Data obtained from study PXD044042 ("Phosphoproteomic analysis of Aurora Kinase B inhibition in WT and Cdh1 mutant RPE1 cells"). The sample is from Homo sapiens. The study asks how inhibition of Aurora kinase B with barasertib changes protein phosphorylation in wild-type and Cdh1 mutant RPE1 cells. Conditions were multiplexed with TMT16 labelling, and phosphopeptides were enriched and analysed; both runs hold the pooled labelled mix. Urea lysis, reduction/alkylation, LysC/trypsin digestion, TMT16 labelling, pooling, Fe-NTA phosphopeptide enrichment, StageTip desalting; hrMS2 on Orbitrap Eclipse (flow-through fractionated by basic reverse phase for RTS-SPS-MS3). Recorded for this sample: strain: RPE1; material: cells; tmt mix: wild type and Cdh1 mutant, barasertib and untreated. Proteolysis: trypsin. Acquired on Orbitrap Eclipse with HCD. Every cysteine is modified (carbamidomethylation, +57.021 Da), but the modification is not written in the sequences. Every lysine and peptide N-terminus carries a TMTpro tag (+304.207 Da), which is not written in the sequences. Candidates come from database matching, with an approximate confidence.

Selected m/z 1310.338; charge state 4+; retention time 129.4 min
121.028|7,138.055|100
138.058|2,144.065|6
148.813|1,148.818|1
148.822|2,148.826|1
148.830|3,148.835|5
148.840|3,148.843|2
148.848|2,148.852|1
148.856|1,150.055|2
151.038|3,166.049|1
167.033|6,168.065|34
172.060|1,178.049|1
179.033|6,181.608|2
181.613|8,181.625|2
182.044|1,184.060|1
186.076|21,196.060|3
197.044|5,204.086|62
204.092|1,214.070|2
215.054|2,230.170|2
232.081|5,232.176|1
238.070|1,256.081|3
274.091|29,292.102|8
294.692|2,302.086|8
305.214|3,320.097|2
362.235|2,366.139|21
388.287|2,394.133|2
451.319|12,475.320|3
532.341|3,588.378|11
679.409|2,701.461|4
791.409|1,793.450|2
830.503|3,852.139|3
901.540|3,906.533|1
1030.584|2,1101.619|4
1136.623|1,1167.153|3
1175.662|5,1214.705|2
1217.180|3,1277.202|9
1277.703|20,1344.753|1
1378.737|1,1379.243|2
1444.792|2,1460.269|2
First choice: GLGFNLTELAEAEIHK, glycosylated (about 2887 Da of glycan, composition uncertain), taking the precursor as the M+1 isotope peak, 90%
Precursor neutral mass: 5237.323 Da
Matched peaks: ox HexNAc fragment (138.055); ox HexNAc (204.086); ox HexNAc-2H2O (168.065); ox NeuAc-H2O (274.091); ox HexNAc-H2O (186.076); ox HexHexNAc (366.139); Y1++ iso1 (1277.703); y1+ (451.319); y2+ (588.378); Y1++ (1277.202); ox NeuAc (292.102); ox HexNAc fragment (144.065); Y0++ (1175.662); y3+ (701.461); y7+ (1101.619); whole tag (305.214); b3+ (532.341); y4+ (830.503); b2+ (475.320); y5+ (901.540); Y2++ iso1 (1379.243); b1+ (362.235); y8+ (1214.705); y2++ (294.692); y10+ (1444.792); b5+ (793.450); y6+ (1030.584); b4+ (679.409); b8+ (1136.623); b6+ (906.533); Y2++ (1378.737)